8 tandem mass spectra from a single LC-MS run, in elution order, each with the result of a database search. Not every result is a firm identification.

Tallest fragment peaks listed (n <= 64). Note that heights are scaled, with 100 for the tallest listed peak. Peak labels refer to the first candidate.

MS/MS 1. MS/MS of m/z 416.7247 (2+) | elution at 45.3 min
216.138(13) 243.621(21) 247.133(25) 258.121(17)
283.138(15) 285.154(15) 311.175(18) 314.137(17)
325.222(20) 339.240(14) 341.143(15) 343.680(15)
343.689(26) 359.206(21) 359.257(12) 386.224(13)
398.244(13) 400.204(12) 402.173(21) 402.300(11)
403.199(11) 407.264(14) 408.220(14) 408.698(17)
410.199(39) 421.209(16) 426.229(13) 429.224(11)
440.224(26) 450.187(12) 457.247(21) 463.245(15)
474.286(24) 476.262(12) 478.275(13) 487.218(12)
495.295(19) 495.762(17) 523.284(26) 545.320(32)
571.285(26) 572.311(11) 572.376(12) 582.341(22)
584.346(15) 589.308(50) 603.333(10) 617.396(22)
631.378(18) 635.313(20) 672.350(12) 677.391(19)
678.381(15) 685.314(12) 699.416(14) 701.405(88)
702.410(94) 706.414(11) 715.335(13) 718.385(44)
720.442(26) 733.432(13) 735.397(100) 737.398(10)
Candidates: none found

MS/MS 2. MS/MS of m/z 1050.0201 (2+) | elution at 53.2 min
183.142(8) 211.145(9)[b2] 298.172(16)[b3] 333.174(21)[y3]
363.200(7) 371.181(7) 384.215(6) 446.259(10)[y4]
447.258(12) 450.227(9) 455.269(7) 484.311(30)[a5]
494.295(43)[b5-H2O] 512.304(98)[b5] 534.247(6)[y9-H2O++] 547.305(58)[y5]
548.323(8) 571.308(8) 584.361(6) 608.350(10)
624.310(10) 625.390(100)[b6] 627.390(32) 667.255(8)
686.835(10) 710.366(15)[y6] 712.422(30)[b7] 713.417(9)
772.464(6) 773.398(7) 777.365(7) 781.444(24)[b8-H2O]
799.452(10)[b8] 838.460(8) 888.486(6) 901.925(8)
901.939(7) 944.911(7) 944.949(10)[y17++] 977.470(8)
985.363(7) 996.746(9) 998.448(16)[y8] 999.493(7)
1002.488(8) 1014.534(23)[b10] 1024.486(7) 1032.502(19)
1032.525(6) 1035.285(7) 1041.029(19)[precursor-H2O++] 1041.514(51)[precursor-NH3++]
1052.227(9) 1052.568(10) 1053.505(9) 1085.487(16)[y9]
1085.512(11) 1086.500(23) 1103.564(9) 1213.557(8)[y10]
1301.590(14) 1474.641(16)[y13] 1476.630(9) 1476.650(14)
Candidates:
* PLSTLISSSQSC[Carbamidomethyl]QYTLDAK (confidence 0.90)
Calculated monoisotopic mass: 2098.0252 Da; Precursor error: +0.2 ppm; Intensity explained: 61%; Order not fixed by the main ion series: P1-L2, T4-L5, C12-Q13, D17-K19

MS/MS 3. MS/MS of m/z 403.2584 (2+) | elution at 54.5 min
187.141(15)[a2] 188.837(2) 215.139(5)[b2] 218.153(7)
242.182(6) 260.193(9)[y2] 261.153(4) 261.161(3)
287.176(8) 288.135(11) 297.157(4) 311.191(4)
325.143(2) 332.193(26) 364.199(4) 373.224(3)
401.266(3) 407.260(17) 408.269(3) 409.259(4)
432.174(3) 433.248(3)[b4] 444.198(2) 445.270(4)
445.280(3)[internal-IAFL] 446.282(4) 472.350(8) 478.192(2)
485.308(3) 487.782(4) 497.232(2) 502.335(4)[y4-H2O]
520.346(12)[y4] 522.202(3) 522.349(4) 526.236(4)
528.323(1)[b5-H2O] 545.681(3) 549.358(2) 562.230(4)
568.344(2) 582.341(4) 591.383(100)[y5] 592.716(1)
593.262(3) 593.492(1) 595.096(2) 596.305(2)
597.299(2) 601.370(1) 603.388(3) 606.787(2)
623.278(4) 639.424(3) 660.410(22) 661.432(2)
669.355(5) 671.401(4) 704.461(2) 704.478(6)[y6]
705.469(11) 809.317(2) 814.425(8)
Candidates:
* TIAFLLK (confidence 0.70)
* anything else (confidence 0.30)

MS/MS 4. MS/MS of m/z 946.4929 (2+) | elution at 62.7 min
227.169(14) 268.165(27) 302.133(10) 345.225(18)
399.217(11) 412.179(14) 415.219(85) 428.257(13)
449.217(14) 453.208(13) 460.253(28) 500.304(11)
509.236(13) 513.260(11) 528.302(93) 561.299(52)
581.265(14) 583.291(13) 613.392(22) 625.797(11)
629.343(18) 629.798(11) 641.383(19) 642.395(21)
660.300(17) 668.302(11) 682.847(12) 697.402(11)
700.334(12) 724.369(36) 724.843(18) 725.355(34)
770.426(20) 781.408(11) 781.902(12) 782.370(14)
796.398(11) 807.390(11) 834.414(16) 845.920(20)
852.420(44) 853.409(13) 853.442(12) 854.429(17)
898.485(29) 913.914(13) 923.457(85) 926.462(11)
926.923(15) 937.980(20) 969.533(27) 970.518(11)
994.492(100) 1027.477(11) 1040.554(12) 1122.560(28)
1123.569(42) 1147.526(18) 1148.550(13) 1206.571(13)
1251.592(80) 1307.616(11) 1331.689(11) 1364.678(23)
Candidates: none found

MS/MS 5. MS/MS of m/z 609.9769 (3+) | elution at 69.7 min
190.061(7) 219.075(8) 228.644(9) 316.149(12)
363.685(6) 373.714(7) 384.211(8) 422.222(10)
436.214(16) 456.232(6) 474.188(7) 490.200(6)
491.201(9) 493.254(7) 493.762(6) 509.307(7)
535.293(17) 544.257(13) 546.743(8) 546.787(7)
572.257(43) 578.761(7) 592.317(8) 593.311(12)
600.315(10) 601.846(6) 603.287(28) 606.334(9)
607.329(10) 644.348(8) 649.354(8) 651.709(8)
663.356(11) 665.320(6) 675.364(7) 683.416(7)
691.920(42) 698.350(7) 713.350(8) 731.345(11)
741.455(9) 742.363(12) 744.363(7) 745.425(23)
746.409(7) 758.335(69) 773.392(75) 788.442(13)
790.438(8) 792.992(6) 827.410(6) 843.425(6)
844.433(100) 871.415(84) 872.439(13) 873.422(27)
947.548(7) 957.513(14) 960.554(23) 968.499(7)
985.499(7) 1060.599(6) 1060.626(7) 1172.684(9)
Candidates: no peptide assigned

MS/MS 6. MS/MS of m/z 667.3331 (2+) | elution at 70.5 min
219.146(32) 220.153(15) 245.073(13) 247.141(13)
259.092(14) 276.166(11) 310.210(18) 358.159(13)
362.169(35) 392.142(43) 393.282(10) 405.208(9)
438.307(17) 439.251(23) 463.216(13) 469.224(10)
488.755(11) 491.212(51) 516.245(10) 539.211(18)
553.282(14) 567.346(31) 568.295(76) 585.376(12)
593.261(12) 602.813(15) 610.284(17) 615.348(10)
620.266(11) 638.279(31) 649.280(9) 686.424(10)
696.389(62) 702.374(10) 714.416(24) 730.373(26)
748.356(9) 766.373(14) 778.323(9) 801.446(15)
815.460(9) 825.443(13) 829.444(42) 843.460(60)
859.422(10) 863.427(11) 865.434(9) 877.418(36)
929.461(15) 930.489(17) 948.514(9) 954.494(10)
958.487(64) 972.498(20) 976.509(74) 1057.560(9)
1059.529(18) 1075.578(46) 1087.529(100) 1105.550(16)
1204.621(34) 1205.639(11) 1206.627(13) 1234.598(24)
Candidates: unidentified

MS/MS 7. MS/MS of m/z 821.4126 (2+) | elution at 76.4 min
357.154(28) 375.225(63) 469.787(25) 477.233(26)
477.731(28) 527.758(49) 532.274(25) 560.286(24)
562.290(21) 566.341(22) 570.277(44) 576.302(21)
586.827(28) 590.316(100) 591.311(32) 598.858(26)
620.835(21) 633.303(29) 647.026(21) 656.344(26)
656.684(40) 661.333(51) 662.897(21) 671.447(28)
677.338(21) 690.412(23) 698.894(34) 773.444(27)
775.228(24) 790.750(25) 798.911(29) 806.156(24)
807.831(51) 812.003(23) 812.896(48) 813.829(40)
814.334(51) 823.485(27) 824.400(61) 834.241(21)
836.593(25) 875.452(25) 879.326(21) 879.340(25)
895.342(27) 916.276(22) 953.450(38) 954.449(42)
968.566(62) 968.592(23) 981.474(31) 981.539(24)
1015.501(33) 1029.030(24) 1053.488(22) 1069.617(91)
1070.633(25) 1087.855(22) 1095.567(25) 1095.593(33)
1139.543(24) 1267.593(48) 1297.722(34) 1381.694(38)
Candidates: unidentified

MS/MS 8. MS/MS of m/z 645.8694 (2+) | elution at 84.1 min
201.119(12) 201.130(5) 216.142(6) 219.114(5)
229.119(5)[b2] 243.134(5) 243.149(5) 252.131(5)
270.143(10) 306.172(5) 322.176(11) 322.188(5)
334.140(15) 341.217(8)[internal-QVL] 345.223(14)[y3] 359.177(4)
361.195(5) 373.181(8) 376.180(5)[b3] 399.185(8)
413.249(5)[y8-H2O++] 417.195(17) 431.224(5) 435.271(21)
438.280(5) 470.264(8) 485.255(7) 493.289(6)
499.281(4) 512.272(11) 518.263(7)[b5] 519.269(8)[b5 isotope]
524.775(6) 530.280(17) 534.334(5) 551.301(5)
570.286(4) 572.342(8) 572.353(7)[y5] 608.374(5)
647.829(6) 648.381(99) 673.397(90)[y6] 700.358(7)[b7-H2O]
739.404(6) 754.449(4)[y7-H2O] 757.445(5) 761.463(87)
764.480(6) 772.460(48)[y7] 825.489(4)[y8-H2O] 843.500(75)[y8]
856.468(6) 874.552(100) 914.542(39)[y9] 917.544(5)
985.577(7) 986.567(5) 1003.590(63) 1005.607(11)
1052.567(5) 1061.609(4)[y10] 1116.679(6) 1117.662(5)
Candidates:
* DIFAAVTQVLGR at M+1 (confidence 0.90)
Calculated monoisotopic mass: 1288.7139 Da; Intensity explained: 33%; Order not fixed by the main ion series: D1-I2, Q8-V9, L10-R12

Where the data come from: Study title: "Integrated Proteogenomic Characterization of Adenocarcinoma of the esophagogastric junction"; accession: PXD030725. Source species: Homo sapiens. Conditions of this sample: material: esophagogastric junction tissue. Digest: trypsin. The spectra were recorded on autoflex.